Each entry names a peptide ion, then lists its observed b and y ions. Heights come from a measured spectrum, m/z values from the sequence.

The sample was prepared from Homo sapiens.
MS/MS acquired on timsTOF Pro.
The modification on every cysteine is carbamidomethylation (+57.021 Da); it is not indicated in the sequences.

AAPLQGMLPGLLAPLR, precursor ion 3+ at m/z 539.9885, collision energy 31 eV
<peaks>
1) 385.256,1000 (y3)
2) 669.339,961 (b7)
3) 782.423,798 (b8)
4) 456.293,752 (y4)
5) 569.377,651 (y5)
6) 1049.581,612 (b11)
7) 836.535,473 (y8)
8) 682.461,457 (y6)
9) 936.497,442 (b10)
10) 739.482,419 (y7)
11) 1137.681,302 (y11)
12) 418.771,93 (y8++)
</peaks>

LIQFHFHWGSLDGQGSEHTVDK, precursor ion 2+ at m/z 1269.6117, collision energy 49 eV
<peaks>
1) 815.389,1000 (y7)
2) 502.302,970 (b4)
3) 599.315,653 (y5)
4) 786.430,525 (b6)
5) 1285.602,525 (y12)
6) 923.489,446 (b7)
</peaks>

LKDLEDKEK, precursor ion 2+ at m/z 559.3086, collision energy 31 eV
<peaks>
1) 876.431,1000 (y7)
2) 357.213,927 (b3)
3) 404.250,875 (y3)
4) 519.277,594 (y4)
5) 842.462,552 (b7)
6) 648.320,521 (y5)
7) 761.404,333 (y6)
</peaks>

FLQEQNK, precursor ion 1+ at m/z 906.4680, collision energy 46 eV
<peaks>
1) 518.261,1000 (b4)
2) 261.156,694 (y2)
3) 760.362,688 (b6)
4) 261.160,611 (b2)
5) 389.214,604 (y3)
6) 518.257,444 (y4)
7) 646.315,340 (y5)
8) 646.320,333 (b5)
</peaks>

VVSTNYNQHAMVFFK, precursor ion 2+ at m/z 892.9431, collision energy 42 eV
<peaks>
1) 1114.528,1000 (b10)
2) 294.181,942 (y2)
3) 441.250,922 (y3)
4) 671.359,854 (y5)
5) 540.318,835 (y4)
6) 879.455,787 (y7)
7) 906.432,718 (b8)
8) 1284.619,602 (y10)
9) 1007.513,592 (y8)
10) 1043.490,543 (b9)
11) 664.330,515 (b6)
12) 1121.556,505 (y9)
13) 742.396,447 (y6)
14) 1586.742,369 (y13)
</peaks>

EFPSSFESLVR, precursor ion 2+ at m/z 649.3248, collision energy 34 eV
<peaks>
1) 924.479,1000 (y8)
2) 474.303,789 (y4)
3) 548.235,752 (b5)
4) 837.446,734 (y7)
5) 750.414,670 (y6)
6) 1021.531,431 (y9)
</peaks>

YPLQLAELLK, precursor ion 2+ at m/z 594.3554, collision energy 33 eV
<peaks>
1) 502.266,1000 (b4)
2) 573.361,795 (y5)
3) 928.514,630 (b8)
4) 502.324,599 (y4)
5) 814.503,559 (y7)
6) 927.587,543 (y8)
7) 686.445,527 (y6)
8) 815.430,520 (b7)
9) 260.197,457 (y2)
10) 373.281,433 (y3)
11) 1024.640,346 (y9)
</peaks>

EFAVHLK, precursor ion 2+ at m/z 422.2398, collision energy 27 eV
<peaks>
1) 567.361,1000 (y5)
2) 397.256,829 (y3)
3) 496.324,264 (y4)
4) 714.430,264 (y6)
5) 260.197,233 (y2)
6) 277.118,187 (b2)
7) 584.283,143 (b5)
8) 697.367,105 (b6)
</peaks>

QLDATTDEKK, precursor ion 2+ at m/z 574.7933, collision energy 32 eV
<peaks>
1) 620.325,1000 (y5)
2) 404.250,896 (y3)
3) 519.277,736 (y4)
4) 721.373,623 (y6)
5) 907.437,623 (y8)
6) 792.410,453 (y7)
</peaks>

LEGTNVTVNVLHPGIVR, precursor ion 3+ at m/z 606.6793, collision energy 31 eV
<peaks>
1) 852.973,1000 (y16++)
2) 678.405,942 (y6)
3) 791.489,926 (y7)
4) 652.396,902 (y12++)
5) 541.346,869 (y5)
6) 552.338,861 (y10++)
7) 788.452,861 (y15++)
8) 602.862,812 (y11++)
9) 444.293,771 (y4)
10) 614.314,762 (b6)
11) 1004.600,729 (y9)
12) 709.417,680 (y13++)
13) 502.804,672 (y9++)
14) 1303.784,664 (y12)
15) 890.557,631 (y8)
16) 1103.668,631 (y10)
17) 1204.716,565 (y11)
18) 1027.542,180 (b10)
</peaks>

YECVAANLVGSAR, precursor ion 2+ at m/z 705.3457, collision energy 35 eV
<peaks>
1) 858.479,1000 (y9)
2) 453.144,929 (b3)
3) 602.362,929 (y6)
4) 390.210,909 (y4)
5) 921.413,667 (b8)
6) 787.442,586 (y8)
7) 489.278,515 (y5)
8) 716.405,495 (y7)
9) 1117.578,444 (y11)
</peaks>

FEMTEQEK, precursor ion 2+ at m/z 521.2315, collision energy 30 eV
<peaks>
1) 634.304,1000 (y5)
2) 408.159,931 (b3)
3) 276.155,771 (y2)
4) 404.214,679 (y3)
5) 277.118,641 (b2)
6) 894.387,565 (y7)
7) 766.308,458 (b6)
8) 765.345,382 (y6)
9) 533.257,351 (y4)
</peaks>